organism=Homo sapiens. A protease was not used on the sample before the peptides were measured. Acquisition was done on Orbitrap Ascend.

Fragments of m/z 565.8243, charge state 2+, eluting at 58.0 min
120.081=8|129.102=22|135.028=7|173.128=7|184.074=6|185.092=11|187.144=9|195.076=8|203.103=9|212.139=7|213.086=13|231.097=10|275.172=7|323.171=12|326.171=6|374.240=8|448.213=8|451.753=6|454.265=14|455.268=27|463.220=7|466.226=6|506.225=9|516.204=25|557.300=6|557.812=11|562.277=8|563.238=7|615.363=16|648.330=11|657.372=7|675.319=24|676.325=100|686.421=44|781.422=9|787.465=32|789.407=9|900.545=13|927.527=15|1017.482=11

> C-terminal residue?
K, lysine.

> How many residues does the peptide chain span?
Number of residues: 11.

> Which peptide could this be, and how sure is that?
ETLTGALAVQK
Posterior probability: 99%

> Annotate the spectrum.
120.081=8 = ?|129.102=22 = y(1)-H2O|135.028=7 = ?|173.128=7 = ?|184.074=6 = ?|185.092=11 = ?|187.144=9 = ?|195.076=8 = ?|203.103=9 = a(2)|212.139=7 = ?|213.086=13 = b(2)-H2O|231.097=10 = b(2)|275.172=7 = y(2)|323.171=12 = ?|326.171=6 = b(3)-H2O|374.240=8 = y(3)|448.213=8 = ?|451.753=6 = ?|454.265=14 = ?|455.268=27 = ?|463.220=7 = ?|466.226=6 = ?|506.225=9 = ?|516.204=25 = ?|557.300=6 = ?|557.812=11 = ?|562.277=8 = ?|563.238=7 = ?|615.363=16 = ?|648.330=11 = ?|657.372=7 = ?|675.319=24 = ?|676.325=100 = ?|686.421=44 = y(7)|781.422=9 = ?|787.465=32 = y(8)|789.407=9 = ?|900.545=13 = y(9)|927.527=15 = ?|1017.482=11 = ?

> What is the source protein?
Tensin-4 (TNS4, Q8IZW8), residues 593 to 603.